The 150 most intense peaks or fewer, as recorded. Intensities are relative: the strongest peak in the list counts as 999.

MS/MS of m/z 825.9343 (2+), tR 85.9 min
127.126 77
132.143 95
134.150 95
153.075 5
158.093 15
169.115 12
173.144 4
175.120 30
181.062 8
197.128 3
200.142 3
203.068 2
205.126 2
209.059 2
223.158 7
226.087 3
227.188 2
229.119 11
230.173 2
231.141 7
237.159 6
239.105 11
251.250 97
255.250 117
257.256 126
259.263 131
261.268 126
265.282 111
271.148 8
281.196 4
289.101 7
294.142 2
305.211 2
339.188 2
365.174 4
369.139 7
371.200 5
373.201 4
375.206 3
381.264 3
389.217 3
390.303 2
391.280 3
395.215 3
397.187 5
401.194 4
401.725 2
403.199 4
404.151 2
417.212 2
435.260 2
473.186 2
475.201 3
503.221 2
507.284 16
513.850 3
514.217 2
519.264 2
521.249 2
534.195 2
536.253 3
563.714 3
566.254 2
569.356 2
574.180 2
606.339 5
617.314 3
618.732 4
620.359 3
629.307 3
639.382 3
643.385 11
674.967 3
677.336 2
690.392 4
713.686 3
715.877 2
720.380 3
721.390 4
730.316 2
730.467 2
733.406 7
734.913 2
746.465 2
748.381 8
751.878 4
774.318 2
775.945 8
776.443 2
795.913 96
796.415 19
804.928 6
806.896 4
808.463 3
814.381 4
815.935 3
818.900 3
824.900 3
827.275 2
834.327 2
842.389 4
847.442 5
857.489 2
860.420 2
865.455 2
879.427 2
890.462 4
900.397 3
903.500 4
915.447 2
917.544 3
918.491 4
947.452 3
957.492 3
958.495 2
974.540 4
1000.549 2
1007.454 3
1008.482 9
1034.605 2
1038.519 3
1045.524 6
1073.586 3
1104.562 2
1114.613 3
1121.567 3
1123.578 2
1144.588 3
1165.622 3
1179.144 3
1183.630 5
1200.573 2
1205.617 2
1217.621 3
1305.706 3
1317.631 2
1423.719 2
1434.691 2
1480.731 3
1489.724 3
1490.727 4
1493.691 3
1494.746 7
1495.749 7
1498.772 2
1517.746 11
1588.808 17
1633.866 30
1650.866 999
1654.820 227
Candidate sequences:
1. (tmtpro)-ENEAVAPVFTNR (weak)
Measured neutral mass: 1649.854 Da
Explained peaks: y1 = 175.120, y6 = 733.406, y8 = 903.500, y9 = 974.540, y11 = 1217.621, b3 = 677.336, b4 = 748.381, b5 = 847.442, b6 = 918.491, b8 = 1114.613, y1-NH3 = 158.093, y4-H2O = 519.264, a4 = 720.380, tag reporter = 127.126, tag reporter = 132.143, tag reporter = 134.150

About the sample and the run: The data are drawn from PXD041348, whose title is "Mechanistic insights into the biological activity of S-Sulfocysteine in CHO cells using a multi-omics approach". The specimen is from Cricetulus griseus. Conditions of this sample: run type: fraction series; strain: CHO-K1 GS; material: cells; extract: tryptic peptides, high pH reversed-phase fraction; fraction: fraction 1. The proteins underwent trypsin digestion. Recorded on timsTOF Pro.